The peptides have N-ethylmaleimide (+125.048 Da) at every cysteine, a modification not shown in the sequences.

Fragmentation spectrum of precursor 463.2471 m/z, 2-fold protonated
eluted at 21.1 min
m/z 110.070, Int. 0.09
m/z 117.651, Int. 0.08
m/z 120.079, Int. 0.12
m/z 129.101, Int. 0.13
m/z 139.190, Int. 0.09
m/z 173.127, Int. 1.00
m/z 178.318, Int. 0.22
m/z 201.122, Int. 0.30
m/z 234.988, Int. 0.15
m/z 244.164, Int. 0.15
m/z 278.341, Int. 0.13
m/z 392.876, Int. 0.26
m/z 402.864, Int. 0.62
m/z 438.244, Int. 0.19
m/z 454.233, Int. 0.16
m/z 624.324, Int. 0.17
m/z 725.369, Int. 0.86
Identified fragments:
m/z 244.164: y2+ +PK
m/z 438.244: y4+ +GH
m/z 624.324: y5+ +W
m/z 725.369: y6+ +T
m/z 201.122: b2+ +TV
m/z 129.101: y1-H2O+
m/z 173.127: a2+
m/z 110.070: imm(H)
Likeliest peptide: TVTWGHPK, probability 0.99
Modifications: none
Theoretical neutral mass: 924.4818 Da
Bonds covered: 4 of 7
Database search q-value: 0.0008
Precursor neutral mass: 924.480 Da

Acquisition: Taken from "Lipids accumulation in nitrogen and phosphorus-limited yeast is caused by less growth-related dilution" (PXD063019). The study covers Yarrowia lipolytica and Rhodotorula toruloides. Enzyme used for proteolysis: trypsin. Dissociation method: HCD.